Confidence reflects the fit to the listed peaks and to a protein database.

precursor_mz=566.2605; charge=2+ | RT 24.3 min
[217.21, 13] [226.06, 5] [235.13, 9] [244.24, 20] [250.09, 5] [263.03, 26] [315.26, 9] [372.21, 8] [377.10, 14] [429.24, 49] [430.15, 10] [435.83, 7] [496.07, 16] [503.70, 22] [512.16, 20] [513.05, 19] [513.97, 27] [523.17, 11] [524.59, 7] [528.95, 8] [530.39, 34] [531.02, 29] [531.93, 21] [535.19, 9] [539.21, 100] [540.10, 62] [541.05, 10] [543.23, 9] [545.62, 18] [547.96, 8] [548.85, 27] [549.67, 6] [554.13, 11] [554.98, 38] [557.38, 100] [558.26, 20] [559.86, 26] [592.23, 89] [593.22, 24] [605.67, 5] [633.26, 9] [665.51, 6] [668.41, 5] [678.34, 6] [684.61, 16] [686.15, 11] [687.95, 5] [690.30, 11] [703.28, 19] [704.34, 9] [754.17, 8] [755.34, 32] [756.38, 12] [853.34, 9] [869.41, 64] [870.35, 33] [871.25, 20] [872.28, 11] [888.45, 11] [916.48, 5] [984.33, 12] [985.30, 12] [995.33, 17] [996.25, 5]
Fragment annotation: 244.24 (y2), 315.26 (y3), 372.21 (y4), 429.24 (y5), 592.23 (y6), 755.34 (y7), 869.41 (y8), 984.33 (y9), 263.03 (b2), 377.10 (b3), 703.28 (b5), 888.45 (b8), 985.30 (b9), 226.06 (y2-H2O), 523.17 (b4-NH3), 686.15 (b5-NH3), 235.13 (a2), 512.16 (a4), 557.38 (precursor-H2O 2+), 430.15 (y5 isotope), 593.22 (y6 isotope), 704.34 (b5 isotope), 756.38 (y7 isotope), 870.35 (y8 isotope)
Peptide matches:
  FDNYYGGAPK, high
PTMs: none
Monoisotopic mass: 1130.5033 Da
Precursor mass error: +2.8 ppm
Matched intensity: 47%
Backbone bonds with an ion: 9 of 9
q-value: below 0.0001
Observed mass: 1130.506 Da
Order taken from the database: none

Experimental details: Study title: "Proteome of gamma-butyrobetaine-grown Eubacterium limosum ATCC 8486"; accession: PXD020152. Sample organism: Eubacterium limosum. Recorded for this sample: strain: ATCC 8486; genome: CP019962.1; material: cells; treatment: gamma-butyrobetaine as growth substrate; dose: 50 mM; medium: defined anaerobic low salt medium. The protease used was trypsin. Which instrument? Orbitrap Fusion. Expect fragment mass errors of up to 0.5 m/z.